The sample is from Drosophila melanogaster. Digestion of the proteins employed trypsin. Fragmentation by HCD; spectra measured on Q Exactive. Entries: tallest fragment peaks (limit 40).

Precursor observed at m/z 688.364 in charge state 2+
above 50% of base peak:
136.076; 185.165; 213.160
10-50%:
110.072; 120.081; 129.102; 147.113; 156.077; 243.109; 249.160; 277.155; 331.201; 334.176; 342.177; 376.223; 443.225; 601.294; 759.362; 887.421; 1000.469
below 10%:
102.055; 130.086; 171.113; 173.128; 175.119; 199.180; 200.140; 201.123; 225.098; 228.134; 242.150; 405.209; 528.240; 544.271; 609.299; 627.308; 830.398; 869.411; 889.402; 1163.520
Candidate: VLYLGAASGTTVSH
Estimated probability: 99%
Not ruled out: -
Modified residues: none | Calculated monoisotopic mass: 1374.7143 Da | Cleavages seen: 11 of 13 | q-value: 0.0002 | Protein match: rRNA 2'-O-methyltransferase fibrillarin (Fib, Q9W1V3) | Position in protein: 188-201 | Observed mass: 1374.713 Da
Annotated peaks:
156.077  y1
243.109  y2
342.177  y3
443.225  y4
544.271  y5
601.294  y6
759.362  y8
830.398  y9
887.421  y10
213.160  b2
376.223  b3
225.098  y2-H2O
869.411  y10-H2O
185.165  a2
171.113  LG internal
173.128  TV-CO internal
201.123  TV internal
242.150  LGA internal
249.160  LY-CO internal
277.155  LY internal
334.176  YLG internal
110.072  imm H
136.076  imm Y